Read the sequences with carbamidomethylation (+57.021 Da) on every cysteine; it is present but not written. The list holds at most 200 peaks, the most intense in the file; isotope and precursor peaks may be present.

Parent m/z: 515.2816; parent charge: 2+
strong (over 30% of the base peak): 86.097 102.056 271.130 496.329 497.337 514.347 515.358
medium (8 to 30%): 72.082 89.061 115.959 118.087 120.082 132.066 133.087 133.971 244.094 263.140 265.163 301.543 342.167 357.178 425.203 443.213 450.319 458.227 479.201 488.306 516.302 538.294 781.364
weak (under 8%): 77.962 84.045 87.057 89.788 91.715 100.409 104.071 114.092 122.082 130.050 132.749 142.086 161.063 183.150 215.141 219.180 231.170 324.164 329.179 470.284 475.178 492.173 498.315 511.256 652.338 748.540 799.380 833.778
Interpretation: [+27.9949]-LEATINELV
Confidence in the match: 0.85
Not ruled out: none of these - 0.15
Backbone bonds with an ion: 6 of 8
From protein: Thioredoxin (TXN, P10599)
Taxon: Homo sapiens
Measured neutral mass: 1028.549 Da
Peak annotations:
118.09: y1
231.17: y2
142.09: b1
271.13: b2
342.17: b3
443.21: b4
799.38: b7
425.20: b4-18
538.29: b5-18
652.34: b6-18
781.36: b7-18
114.09: a1
215.14: int. TI
244.09: int. NE
357.18: int. INE
458.23: int. TINE
72.08: Imm-V
84.05: Imm-E-18
86.10: Imm-L/I
87.06: Imm-N
102.06: Imm-E

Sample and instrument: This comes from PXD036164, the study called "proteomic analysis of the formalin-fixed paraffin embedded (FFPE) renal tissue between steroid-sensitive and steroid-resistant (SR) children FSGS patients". Organism(s): Homo sapiens. Recorded for this sample: material: kidney biopsy, formalin-fixed paraffin-embedded; clinical group: focal segmental glomerulosclerosis (children). Digestion was done with trypsin. Instrument: Q Exactive HF (fragmentation by HCD).